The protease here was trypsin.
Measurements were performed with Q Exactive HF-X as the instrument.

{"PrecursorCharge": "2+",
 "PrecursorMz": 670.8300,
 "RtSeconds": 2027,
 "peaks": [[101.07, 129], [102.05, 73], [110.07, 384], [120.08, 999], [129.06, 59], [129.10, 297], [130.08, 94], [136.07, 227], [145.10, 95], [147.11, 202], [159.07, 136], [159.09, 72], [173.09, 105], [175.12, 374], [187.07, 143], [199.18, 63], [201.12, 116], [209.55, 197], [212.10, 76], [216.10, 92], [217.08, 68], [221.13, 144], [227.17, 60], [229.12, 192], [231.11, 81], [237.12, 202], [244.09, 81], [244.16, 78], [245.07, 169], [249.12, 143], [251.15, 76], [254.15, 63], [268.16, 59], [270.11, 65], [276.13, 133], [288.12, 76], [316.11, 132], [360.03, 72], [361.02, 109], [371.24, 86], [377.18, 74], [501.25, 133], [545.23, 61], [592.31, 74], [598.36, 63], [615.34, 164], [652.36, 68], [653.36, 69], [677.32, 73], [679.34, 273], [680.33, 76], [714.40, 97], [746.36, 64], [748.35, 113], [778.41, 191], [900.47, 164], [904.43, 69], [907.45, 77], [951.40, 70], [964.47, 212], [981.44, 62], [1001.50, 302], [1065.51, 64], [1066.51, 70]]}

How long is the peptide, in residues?
13 residues.

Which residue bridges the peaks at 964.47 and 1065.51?
Gap 101.04: threonine (T), residue mass 101.05.

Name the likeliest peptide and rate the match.
#1 GAFTGEVSANM(+15.99)LK: 99%

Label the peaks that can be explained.
147.11: y1 +K, 592.31: y5, 679.34: y6 +S, 778.41: y7 +V, 907.45: y8 +E, 964.47: y9 +G, 1065.51: y10 +T, 129.06: b2 +GA, 276.13: b3 +F, 377.18: b4 +T, 129.10: y1-H2O, 130.08: y1-NH3, 615.34: y6-CH4SO, 714.40: y7-CH4SO, 900.47: y9-CH4SO, 545.23: b6-H2O, 101.07: a2, 270.11: int. TGE-H2O, 288.12: int. TGE, 102.05: E immonium, 120.08: F immonium, 1066.51: y10 isotope